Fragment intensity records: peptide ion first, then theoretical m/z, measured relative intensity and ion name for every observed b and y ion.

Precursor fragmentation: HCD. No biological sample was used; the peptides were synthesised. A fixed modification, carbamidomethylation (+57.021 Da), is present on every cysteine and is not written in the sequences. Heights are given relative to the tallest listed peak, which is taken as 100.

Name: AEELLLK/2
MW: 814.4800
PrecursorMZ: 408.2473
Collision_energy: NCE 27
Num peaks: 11
147.113 17 y1
201.087 49 b2
260.197 29 y2
330.130 8 b3
372.729 1 y6^2
373.281 17 y3
443.214 4 b4
486.365 22 y4
556.298 2 b5
615.408 100 y5
744.450 38 y6

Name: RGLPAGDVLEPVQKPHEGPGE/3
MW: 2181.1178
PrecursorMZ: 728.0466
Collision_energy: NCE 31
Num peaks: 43
148.060 1 y1
205.082 1 y2
212.637 1 b4^2
214.130 1 b2
248.156 1 b5^2
276.666 1 b6^2
302.135 18 y3
327.214 7 b3
334.180 11 b7^2
359.156 13 y4
383.714 15 b8^2
425.706 2 y8^2
440.256 9 b9^2
488.199 6 y5
489.736 3 y9^2
495.304 4 b5
504.777 6 b10^2
539.270 4 y10^2
552.325 3 b6
587.796 72 y11^2
625.258 8 y6
652.318 3 y12^2
667.352 94 b7
708.859 2 y13^2
722.310 51 y7
758.394 2 y14^2
766.421 100 b8
779.441 1 b15^2
847.970 6 b16^2
850.405 18 y8
879.505 46 b9
912.492 4 b17^2
928.463 1 y18^2
941.003 4 b18^2
978.464 18 y9
1008.547 77 b10
1077.532 9 y10
1174.585 64 y11
1204.668 6 b12
1303.628 8 y12
1332.727 4 b13
1416.712 2 y13
1460.822 1 b14

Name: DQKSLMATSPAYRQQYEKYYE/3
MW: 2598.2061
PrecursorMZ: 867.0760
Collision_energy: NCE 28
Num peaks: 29
148.060 6 y1
244.093 59 b2
311.124 46 y2
372.188 27 b3
459.220 45 b4
474.187 16 y3
572.304 28 b5
602.282 26 y4
703.344 21 b6
725.361 4 b13^2
731.325 10 y5
774.381 17 b7
789.391 8 b14^2
819.383 30 y12^2
853.420 4 b15^2
862.899 26 y13^2
875.429 17 b8
894.388 6 y6
913.423 39 y14^2
934.952 8 b16^2
948.942 74 y15^2
962.461 7 b9
999.473 25 b17^2
1014.462 83 y16^2
1063.520 20 b18^2
1071.004 46 y17^2
1114.520 100 y18^2
1145.052 12 b19^2
1178.568 31 y19^2

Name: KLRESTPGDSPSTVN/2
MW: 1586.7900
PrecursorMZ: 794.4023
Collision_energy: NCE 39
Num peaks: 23
133.061 33 y1
232.129 17 y2
333.177 2 y3
398.287 8 b3
406.735 3 b7^2
420.209 2 y4
435.246 2 b8^2
492.759 20 b9^2
517.262 16 y5
536.275 28 b10^2
584.801 12 b11^2
604.294 4 y6
614.362 4 b5
628.318 7 b12^2
678.841 6 b13^2
715.410 26 b6
812.462 5 b7
869.484 11 b8
873.395 3 y9
984.511 100 b9
1071.543 42 b10
1255.628 3 b12
1356.675 3 b13

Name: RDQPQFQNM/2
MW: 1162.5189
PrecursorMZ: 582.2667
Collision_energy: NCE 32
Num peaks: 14
150.058 20 y1
264.101 29 y2
272.135 16 b2
313.156 14 b5^2
386.690 8 b6^2
392.160 6 y3
400.194 81 b3
497.247 5 b4
507.741 2 b8^2
625.305 100 b5
764.340 6 y6
772.374 49 b6
900.432 52 b7
1014.475 14 b8

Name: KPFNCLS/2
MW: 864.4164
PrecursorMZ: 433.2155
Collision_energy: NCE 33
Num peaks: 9
106.050 15 y1
219.134 8 y2
226.155 54 b2
244.137 23 b4^2
324.152 7 b5^2
373.223 35 b3
487.266 53 b4
647.297 100 b5
760.381 7 b6

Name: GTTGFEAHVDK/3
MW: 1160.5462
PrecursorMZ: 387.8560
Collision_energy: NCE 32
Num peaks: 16
147.113 84 y1
159.076 97 b2
181.108 10 y3^2
249.637 37 y4^2
262.140 82 y2
285.156 34 y5^2
349.677 10 y6^2
361.208 83 y3
423.211 60 y7^2
451.722 32 y8^2
498.267 66 y4
502.246 7 y9^2
569.304 94 y5
698.347 100 y6
845.415 25 y7
902.437 24 y8

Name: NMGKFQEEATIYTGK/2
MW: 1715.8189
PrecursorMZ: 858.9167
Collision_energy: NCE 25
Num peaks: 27
147.113 42 y1
204.134 35 y2
246.091 25 b2
303.112 19 b3
305.182 46 y3
431.207 17 b4
468.245 57 y4
578.276 29 b5
581.329 11 y5
625.298 8 b11^2
682.377 15 y6
706.334 21 b6
707.864 12 y12^2
736.375 81 y13^2
753.414 20 y7
801.895 41 y14^2
882.457 21 y8
964.419 9 b8
1011.499 33 y9
1035.456 13 b9
1136.504 9 b10
1139.558 39 y10
1249.588 22 b11
1286.626 100 y11
1412.651 15 b12
1471.743 20 y13
1513.699 9 b13

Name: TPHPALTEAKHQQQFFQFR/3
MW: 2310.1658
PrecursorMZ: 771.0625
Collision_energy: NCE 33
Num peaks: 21
175.119 22 y1
336.167 38 b3
450.246 10 y3
597.314 12 y4
633.312 29 y9^2
697.360 7 y10^2
732.878 7 y11^2
744.383 21 y5
797.400 7 y12^2
847.924 25 y13^2
872.441 18 y6
904.466 28 y14^2
931.471 7 b16^2
939.984 37 y15^2
988.510 100 y16^2
1000.500 50 y7
1128.558 64 y8
1265.617 53 y9
1393.712 7 y10
1464.750 10 y11
1593.792 7 y12

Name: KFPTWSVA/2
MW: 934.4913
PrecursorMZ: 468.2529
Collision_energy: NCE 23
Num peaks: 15
189.123 19 y2
276.155 6 y3
276.171 16 b2
330.679 3 b5^2
373.223 2 b3
374.195 21 b6^2
423.729 9 b7^2
462.235 5 y4
474.271 6 b4
563.282 2 y5
660.335 37 y6
660.350 37 b5
747.382 100 b6
807.404 1 y7
846.451 41 b7

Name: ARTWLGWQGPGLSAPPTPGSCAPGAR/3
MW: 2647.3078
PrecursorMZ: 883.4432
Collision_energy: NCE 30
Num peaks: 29
175.119 3 y1
228.146 1 b2
400.230 5 y4
436.706 12 y9^2
471.267 1 y5
487.230 1 y10^2
515.273 2 b4
535.756 3 y11^2
584.282 100 y12^2
605.809 2 b11^2
619.801 1 y13^2
628.357 8 b5
662.352 3 b12^2
685.378 3 b6
775.352 2 y8
825.407 1 y18^2
871.457 7 b7
872.404 30 y9
973.452 4 y10
999.516 11 b8
1056.537 8 b9
1070.505 20 y11
1167.557 47 y12
1210.612 3 b11
1238.595 5 y13
1323.696 3 b12
1325.627 5 y14
1410.728 4 b13
1481.765 18 b14

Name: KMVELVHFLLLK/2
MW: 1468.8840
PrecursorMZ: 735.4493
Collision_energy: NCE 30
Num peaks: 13
147.113 85 y1
260.197 63 y2
359.211 20 b3
492.770 30 b8^2
549.312 88 b9^2
605.854 58 b10^2
633.433 21 y5
770.492 55 y6
869.561 32 y7
982.645 28 y8
1111.687 70 y9
1210.756 100 y10
1341.796 27 y11